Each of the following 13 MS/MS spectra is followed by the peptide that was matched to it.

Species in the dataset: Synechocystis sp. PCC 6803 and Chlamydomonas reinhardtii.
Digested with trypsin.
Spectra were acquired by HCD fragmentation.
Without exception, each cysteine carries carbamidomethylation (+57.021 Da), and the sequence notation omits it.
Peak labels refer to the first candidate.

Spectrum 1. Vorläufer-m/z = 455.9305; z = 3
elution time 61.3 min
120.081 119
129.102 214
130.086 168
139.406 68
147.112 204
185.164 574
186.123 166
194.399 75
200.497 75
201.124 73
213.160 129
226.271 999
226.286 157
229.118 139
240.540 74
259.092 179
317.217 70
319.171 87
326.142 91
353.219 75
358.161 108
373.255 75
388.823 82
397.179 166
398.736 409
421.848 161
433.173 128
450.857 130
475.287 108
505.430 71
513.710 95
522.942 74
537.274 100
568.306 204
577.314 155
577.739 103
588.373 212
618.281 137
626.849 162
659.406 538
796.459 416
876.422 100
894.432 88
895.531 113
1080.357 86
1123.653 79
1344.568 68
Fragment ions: 147.112 [y_1 +K], 317.217 [y_3 +GL], 475.287 [y_5 +SA], 588.373 [y_6 +L], 659.406 [y_7 +A], 796.459 [y_8 +H], 398.736 [y_8^2+], 895.531 [y_9 +V], 577.314 [y_11^2+ +EE], 626.849 [y_12^2+ +V], 213.160 [b_2 +LV], 129.102 [y_1-H2O], 130.086 [y_1-NH3], 568.306 [y_11-H2O^2+], 185.164 [a_2], 201.124 [internal LS], 229.118 [internal VE], 259.092 [internal EE], 358.161 [internal VEE]
Candidate: LVEEVHALSAGLK 0.99
Calculated mass: 1364.7664 Da
Bonds covered: 9 of 12
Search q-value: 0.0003
Protein match: Acyl-coenzyme A oxidase (CHLRE_05g232002v5, A0A2K3DRX6)

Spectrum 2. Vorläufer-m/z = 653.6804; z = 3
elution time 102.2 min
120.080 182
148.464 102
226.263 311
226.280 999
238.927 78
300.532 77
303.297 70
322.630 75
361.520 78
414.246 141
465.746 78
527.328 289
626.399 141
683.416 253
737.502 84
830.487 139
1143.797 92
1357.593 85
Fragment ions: 414.246 [y_4], 527.328 [y_5 +L], 626.399 [y_6 +V], 683.416 [y_7 +G], 830.487 [y_8 +F], 120.080 [immonium F]
Candidate: GGGGSTTQLLEQFGVLAPAR 0.90
Calculated mass: 1958.0221 Da
Bonds covered: 5 of 19
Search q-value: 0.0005
Protein match: Rubisco LSMT substrate-binding domain-containing protein (CHLRE_09g388500v5, A0A2K3DDP1)

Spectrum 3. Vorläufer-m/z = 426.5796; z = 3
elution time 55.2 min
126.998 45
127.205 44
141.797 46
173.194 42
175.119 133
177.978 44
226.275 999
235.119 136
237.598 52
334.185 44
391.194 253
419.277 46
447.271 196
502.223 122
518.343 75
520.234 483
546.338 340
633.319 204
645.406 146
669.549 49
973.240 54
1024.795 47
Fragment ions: 175.119 [y_1 +R], 391.194 [y_3 +TD], 520.234 [y_4 +E], 633.319 [y_5 +I], 334.185 [b_3 +VPH], 447.271 [b_4 +L], 546.338 [b_5 +V], 645.406 [b_6 +V], 502.223 [y_4-H2O], 419.277 [a_4], 518.343 [a_5], 235.119 [internal PH]
Candidate: VPHLVVIETDR 0.99
Calculated mass: 1276.7139 Da
Bonds covered: 7 of 10
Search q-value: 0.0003
Protein match: Large ribosomal subunit protein uL30m (CHLRE_05g234659v5, A0A2K3DSP9)

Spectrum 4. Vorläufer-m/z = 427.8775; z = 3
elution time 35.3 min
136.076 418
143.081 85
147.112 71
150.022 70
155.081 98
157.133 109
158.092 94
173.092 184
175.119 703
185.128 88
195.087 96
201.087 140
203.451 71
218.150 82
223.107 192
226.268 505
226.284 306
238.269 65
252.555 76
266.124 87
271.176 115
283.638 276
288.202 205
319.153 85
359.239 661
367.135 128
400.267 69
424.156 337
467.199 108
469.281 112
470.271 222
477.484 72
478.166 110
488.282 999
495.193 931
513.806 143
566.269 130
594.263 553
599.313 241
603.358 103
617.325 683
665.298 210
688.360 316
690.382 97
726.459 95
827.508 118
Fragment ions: 175.119 [y_1 +R], 288.202 [y_2 +L], 359.239 [y_3 +A], 488.282 [y_4 +E], 617.325 [y_5 +E], 688.360 [y_6 +A], 367.135 [b_3 +DNH], 424.156 [b_4 +G], 495.193 [b_5 +A], 594.263 [b_6 +V], 665.298 [b_7 +A], 158.092 [y_1-NH3], 271.176 [y_2-NH3], 470.271 [y_4-H2O], 599.313 [y_5-H2O], 478.166 [b_5-NH3], 467.199 [a_5], 566.269 [a_6], 157.133 [internal AL-CO], 173.092 [internal AE-CO], 185.128 [internal AL], 195.087 [internal HG], 201.087 [internal AE], 266.124 [internal HGA]
Candidate: DNHGAVAEEALR 0.99
Calculated mass: 1280.6109 Da
Bonds covered: 9 of 11
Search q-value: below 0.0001
Protein match: Uncharacterized protein (CHLRE_09g388200v5, A8IZK3)

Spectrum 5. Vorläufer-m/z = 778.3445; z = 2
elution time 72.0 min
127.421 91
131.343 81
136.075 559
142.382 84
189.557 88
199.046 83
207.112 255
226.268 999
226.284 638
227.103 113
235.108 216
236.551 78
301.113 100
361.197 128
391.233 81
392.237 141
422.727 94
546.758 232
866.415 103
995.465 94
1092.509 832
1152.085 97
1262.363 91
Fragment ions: 361.197 [y_2 +WR], 866.415 [y_6], 995.465 [y_7 +E], 1092.509 [y_8 +P], 546.758 [y_8^2+], 235.108 [b_2 +YA], 207.112 [a_2], 227.103 [internal PE], 301.113 [internal AND], 136.075 [immonium Y]
Candidate: YANDPEFQTEWR 0.90
Calculated mass: 1554.6739 Da
Bonds covered: 5 of 11
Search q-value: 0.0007

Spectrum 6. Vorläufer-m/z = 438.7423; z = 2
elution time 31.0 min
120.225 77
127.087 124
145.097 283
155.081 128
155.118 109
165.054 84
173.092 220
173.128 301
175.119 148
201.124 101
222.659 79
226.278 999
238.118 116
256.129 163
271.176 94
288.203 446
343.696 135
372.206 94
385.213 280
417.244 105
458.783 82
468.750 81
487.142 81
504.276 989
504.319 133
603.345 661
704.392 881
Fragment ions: 175.119 [y_1 +R], 288.203 [y_2 +L], 417.244 [y_3 +E], 504.276 [y_4 +S], 603.345 [y_5 +V], 704.392 [y_6 +T], 173.092 [b_2 +AT], 271.176 [y_2-NH3], 343.696 [y_6-H2O^2+], 155.081 [b_2-H2O], 256.129 [b_3-H2O], 145.097 [a_2], 173.128 [internal TV-CO], 201.124 [internal TV]
Candidate: ATTVSELR 0.99
Calculated mass: 875.4712 Da
Bonds covered: 6 of 7
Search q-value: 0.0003
Protein match: Dihydrolipoamide acetyltransferase component of pyruvate dehydrogenase complex (CHLRE_03g158900v5, A0A2K3DW88)

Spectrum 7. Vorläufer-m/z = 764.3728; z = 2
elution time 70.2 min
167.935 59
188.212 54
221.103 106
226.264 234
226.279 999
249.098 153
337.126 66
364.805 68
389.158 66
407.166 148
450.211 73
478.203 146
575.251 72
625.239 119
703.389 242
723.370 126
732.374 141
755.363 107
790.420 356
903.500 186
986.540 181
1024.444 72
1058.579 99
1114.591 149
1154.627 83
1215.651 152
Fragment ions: 703.389 [y_6], 790.420 [y_7 +S], 903.500 [y_8 +L], 249.098 [b_2 +[Gln->pyro-Glu]-QH], 407.166 [b_4 +TG], 478.203 [b_5 +A], 625.239 [b_6 +M[Oxidation]], 986.540 [y_9-CH4SO], 1114.591 [y_11-CH4SO], 1215.651 [y_12-CH4SO], 389.158 [b_4-H2O], 221.103 [a_2], 450.211 [a_5], 732.374 [precursor-CH4SO^2+], 755.363 [precursor-H2O^2+]
Candidate: [Gln->pyro-Glu]-QHTGAM[Oxidation]LSGPNFLR 0.90
Calculated mass: 1526.7300 Da
Bonds covered: 6 of 13
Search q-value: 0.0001
Protein match: Uncharacterized protein (CHLRE_06g301450v5, A0A2K3DR01)

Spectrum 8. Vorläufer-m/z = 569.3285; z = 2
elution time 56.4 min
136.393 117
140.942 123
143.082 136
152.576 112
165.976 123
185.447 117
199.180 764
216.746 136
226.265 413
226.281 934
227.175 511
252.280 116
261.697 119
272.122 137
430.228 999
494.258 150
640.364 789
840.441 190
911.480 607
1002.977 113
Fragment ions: 430.228 [y_4], 640.364 [y_6 +PL], 840.441 [y_8 +AE], 911.480 [y_9 +A], 227.175 [b_2 +LL], 199.180 [a_2], 143.082 [internal AA], 272.122 [internal AAE], 494.258 [internal PLPAD]
Candidate: LLAAEPLPADK 0.90
Calculated mass: 1136.6441 Da
Bonds covered: 4 of 10
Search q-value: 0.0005

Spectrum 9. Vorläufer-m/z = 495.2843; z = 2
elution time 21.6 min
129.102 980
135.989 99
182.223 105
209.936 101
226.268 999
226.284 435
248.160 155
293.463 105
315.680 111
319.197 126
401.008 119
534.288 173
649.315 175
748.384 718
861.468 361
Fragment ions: 248.160 [y_2 +TK], 319.197 [y_3 +A], 534.288 [y_5 +TN], 649.315 [y_6 +D], 748.384 [y_7 +V], 861.468 [y_8 +L], 129.102 [y_1-H2O]
Candidate: KLVDTNATK 0.99
Calculated mass: 988.5553 Da
Bonds covered: 6 of 8
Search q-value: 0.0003
Protein match: Large ribosomal subunit protein uL11c (CHLRE_10g423650v5, A8ICE4)

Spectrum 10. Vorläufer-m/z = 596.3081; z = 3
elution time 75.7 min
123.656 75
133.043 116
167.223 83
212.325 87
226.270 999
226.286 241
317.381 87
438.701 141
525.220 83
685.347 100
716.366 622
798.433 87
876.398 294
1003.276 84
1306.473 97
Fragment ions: 716.366 [y_6], 876.398 [y_7 +C], 438.701 [y_7^2+], 685.347 [b_8], 798.433 [b_9 +L], 133.043 [immonium C(cam)]
Candidate: IGADASGLLICPSQQTR 0.90
Calculated mass: 1785.9043 Da
Bonds covered: 4 of 16
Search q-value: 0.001
Protein match: Coatomer subunit alpha (CHLRE_13g565850v5, A0A2K3CZA0)

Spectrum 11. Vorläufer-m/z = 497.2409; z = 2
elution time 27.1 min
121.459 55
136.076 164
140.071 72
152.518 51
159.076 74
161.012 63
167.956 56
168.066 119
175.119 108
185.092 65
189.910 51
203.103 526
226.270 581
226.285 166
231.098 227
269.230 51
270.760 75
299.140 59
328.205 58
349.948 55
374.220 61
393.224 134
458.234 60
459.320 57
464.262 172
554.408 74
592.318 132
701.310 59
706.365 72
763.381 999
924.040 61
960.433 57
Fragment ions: 175.119 [y_1 +R], 393.224 [y_3 +FA], 464.262 [y_4 +A], 592.318 [y_5 +Q], 706.365 [y_6 +N], 763.381 [y_7 +G], 231.098 [b_2 +TE], 203.103 [a_2]
Candidate: TEGNQAFAR 0.99
Calculated mass: 992.4676 Da
Bonds covered: 6 of 8
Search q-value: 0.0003
Protein match: PB1 domain-containing protein (CHLRE_10g430501v5, A0A2K3D9U2)

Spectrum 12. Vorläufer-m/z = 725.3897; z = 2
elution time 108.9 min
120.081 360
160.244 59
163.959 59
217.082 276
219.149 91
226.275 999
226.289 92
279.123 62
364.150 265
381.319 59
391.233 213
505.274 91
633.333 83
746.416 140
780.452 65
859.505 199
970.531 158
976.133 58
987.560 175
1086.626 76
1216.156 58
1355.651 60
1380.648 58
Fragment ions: 391.233 [y_3 +PFK], 505.274 [y_4 +N], 633.333 [y_5 +Q], 746.416 [y_6 +L], 859.505 [y_7 +L], 987.560 [y_8 +Q], 1086.626 [y_9 +V], 217.082 [b_2 +TD], 364.150 [b_3 +F], 970.531 [y_8-NH3], 120.081 [immonium F]
Candidate: TDFVQLLQNPFK 0.99
Calculated mass: 1448.7664 Da
Bonds covered: 8 of 11
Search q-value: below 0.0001
Protein match: DNA-directed RNA polymerase subunit beta'' (rpoC2, Q7PCJ6)

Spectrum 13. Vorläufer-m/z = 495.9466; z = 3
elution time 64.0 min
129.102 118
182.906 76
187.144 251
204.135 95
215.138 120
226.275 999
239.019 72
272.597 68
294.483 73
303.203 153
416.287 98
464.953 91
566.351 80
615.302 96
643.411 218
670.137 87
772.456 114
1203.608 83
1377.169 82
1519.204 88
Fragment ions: 204.135 [y_2 +GK], 303.203 [y_3 +V], 416.287 [y_4 +I], 643.411 [y_7 +GAV], 772.456 [y_8 +E], 215.138 [b_2 +TI], 615.302 [b_7], 129.102 [y_1-H2O], 187.144 [a_2]
Candidate: TIASNAGVEGAVIVGK 0.90
Calculated mass: 1484.8199 Da
Bonds covered: 7 of 15
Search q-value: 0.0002
Protein match: Mitochondrial chaperonin 60 (cpn60C, I2FKQ9)